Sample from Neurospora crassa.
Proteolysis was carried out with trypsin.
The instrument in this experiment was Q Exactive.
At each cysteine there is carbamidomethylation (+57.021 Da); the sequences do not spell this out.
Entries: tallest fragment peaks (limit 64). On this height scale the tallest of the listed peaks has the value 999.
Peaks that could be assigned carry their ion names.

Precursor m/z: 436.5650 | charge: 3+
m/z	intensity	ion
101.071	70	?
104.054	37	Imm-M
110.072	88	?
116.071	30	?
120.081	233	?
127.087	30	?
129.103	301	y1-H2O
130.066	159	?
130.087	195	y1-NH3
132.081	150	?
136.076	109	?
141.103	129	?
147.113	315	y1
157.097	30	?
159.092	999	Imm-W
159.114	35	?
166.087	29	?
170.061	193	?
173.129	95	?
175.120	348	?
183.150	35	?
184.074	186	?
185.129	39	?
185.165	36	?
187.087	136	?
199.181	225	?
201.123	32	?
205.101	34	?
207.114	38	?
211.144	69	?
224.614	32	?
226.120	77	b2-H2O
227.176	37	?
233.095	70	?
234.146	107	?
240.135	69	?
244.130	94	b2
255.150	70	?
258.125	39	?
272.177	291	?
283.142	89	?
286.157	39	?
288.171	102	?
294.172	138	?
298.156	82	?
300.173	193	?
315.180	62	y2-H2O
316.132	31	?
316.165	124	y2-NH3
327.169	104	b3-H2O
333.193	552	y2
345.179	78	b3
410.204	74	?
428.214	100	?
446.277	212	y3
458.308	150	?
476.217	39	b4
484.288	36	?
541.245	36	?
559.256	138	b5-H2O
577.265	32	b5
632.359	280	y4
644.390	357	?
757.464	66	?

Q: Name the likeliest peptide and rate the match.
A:
1. DKTMTVWLWK, confident

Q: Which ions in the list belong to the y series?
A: y1, y2, y3 and y4.

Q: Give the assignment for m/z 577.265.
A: The ion b5 accounts for m/z 577.265: the first 5 residues (DKTMT), charge 1+.

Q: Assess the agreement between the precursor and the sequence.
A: Error -0.9 ppm vs. calculated m/z 436.5654.